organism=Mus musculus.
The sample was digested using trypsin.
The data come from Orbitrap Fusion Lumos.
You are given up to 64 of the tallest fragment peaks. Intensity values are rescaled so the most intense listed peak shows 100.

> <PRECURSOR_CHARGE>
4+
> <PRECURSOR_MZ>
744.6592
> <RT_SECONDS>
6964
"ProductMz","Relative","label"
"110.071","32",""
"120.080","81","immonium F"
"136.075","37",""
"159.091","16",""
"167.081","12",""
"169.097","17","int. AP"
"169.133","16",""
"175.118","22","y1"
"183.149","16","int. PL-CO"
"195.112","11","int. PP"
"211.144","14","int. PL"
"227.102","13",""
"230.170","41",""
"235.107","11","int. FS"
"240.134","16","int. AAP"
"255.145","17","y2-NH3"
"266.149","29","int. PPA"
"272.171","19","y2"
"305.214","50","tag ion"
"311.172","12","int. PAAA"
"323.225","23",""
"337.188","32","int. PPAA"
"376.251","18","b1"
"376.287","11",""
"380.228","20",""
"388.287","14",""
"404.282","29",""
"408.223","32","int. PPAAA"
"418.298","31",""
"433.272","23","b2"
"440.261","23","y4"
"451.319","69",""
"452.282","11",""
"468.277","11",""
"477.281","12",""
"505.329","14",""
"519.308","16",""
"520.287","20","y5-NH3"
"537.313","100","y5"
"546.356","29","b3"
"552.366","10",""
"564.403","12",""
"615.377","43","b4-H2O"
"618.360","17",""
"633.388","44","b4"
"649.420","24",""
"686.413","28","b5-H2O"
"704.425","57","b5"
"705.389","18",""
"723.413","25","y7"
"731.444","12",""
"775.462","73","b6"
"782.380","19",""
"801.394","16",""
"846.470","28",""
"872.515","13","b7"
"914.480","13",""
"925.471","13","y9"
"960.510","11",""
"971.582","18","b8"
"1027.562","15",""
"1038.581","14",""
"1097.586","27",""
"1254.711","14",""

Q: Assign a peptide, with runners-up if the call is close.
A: (+304.21)-AGLSAAPVPPAAAPLLDFSSDSVPPAPR
Reliability: 0.99